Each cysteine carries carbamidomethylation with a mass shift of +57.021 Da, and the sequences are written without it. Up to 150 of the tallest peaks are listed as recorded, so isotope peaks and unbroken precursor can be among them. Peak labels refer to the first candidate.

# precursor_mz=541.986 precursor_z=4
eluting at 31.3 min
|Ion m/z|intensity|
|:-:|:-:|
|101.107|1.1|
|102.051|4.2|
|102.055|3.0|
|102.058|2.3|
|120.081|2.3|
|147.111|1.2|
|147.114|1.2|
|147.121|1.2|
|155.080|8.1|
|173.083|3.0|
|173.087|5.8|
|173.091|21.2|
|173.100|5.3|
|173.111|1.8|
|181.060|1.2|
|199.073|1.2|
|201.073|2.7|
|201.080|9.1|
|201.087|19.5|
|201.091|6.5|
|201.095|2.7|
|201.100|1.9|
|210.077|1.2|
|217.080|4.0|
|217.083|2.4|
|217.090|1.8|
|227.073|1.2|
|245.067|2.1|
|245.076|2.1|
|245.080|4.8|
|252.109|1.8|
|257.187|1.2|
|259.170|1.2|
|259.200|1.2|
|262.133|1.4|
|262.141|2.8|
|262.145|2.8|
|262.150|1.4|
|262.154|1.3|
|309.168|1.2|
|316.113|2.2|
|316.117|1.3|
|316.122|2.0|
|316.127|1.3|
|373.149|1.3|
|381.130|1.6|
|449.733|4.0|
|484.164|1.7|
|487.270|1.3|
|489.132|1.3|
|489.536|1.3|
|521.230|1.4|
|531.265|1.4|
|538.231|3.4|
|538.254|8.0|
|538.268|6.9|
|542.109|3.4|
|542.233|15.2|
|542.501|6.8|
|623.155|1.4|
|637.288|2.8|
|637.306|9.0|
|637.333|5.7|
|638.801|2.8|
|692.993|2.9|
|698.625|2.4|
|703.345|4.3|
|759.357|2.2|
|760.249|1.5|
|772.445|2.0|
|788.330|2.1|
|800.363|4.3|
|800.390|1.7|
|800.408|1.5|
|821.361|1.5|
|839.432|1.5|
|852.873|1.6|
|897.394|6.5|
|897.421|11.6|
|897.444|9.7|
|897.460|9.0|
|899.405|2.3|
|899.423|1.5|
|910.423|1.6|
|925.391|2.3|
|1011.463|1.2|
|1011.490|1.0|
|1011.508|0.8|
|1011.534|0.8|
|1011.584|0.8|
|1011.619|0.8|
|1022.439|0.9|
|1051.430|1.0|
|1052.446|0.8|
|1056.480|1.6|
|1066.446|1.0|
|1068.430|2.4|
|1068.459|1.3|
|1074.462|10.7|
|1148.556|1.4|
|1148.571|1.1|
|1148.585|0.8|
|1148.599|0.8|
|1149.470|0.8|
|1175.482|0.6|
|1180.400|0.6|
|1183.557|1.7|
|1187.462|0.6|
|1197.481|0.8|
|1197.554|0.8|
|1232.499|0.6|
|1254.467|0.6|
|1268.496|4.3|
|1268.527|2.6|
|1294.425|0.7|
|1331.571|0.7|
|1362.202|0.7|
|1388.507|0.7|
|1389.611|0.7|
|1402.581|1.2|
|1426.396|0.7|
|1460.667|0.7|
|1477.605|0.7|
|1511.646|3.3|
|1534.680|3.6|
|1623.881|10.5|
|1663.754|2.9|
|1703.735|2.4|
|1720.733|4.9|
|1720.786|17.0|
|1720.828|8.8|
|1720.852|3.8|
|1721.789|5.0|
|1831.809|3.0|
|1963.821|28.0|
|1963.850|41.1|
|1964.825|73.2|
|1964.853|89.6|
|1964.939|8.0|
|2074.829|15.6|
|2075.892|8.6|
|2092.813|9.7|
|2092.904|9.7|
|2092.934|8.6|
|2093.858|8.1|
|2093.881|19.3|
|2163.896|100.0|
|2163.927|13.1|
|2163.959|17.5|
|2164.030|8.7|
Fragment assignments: 101.107 = imm. K, 102.055 = imm. E, 120.081 = imm. F, 147.114 = y1, 173.091 = a2, 201.087 = b2, 262.141 = y2, 316.113 = b3, 484.164 = b5-H2O, 521.230 = y4-NH3, 538.254 = y4, 698.625 = y17^3+, 703.345 = y11^2+, 759.357 = y12-NH3^2+, 760.249 = b7, 800.390 = y6, 897.444 = y7, 1011.490 = y8, 1148.556 = y9, 1268.496 = b11, 1663.754 = y13, 1703.735 = y14-NH3, 1720.786 = y14, 1721.789 = y14 M+1, 1831.809 = y15-H2O, 1964.853 = y16, 2075.892 = y17-H2O, 2093.881 = y17
Putative peptide: AEDEGEEEKHNPYVFEDK (prob. 0.99)
Mods: none; Chemical formula: C93H133N23O37; Monoisotopic mass: 2163.9233 Da; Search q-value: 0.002; Measured neutral mass: 2163.915 Da; Cleavage: one end was not made by the enzyme; Residues the ladder does not order: E8-K9, Y13-V14, F15-E16

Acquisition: Taxon: Gossypium hirsutum. The study developed an alkaline extraction with an acidified ethanol gossypol-removal step to make a cottonseed meal protein isolate fit for human food. Label-free shotgun proteomics compared the isolate before and after gossypol removal, with three biological replicates each. Digestibility fractions from an in vitro pepsin and trypsin/chymotrypsin assay were also profiled. The peptides come from proteins digested with trypsin. Instrument: TripleTOF 6600.